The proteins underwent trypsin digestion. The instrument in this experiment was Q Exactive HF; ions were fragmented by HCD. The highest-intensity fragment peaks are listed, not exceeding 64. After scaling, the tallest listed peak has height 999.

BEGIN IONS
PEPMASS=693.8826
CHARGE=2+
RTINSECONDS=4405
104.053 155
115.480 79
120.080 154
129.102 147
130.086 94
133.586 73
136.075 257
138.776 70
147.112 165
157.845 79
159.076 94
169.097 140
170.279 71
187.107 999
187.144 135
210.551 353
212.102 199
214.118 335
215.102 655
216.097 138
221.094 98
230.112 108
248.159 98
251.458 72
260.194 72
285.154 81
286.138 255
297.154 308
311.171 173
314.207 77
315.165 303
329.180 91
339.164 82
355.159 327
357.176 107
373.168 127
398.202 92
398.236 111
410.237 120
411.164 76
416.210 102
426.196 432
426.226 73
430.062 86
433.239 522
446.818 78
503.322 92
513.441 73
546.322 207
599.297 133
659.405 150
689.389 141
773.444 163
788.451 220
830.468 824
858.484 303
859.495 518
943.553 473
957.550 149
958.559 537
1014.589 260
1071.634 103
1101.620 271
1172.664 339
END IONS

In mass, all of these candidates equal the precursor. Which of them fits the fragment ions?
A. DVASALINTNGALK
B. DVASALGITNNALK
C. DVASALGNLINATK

Option C: DVASALGNLINATK. Ion types: b and y; matched: 10 for A, 11 for B and 14 for C.

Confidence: 99%
Peaks accounted for: y1 = 147.112 | y2 = 248.159 | y4 = 433.239 | y5 = 546.322 | y6 = 659.405 | y7 = 773.444 | y8 = 830.468 | y9 = 943.553 | y10 = 1014.589 | y11 = 1101.620 | y12 = 1172.664 | b2 = 215.102 | b3 = 286.138 | b4 = 373.168 | y1-H2O = 129.102 | y1-NH3 = 130.086 | y4-NH3 = 416.210 | b4-H2O = 355.159 | b5-H2O = 426.196 | a2 = 187.107 | internal-AS = 159.076 | internal-ASA-H2O = 212.102 | internal-ASA = 230.112 | internal-LGN = 285.154 | internal-VASA = 329.180 | internal-LGNL = 398.236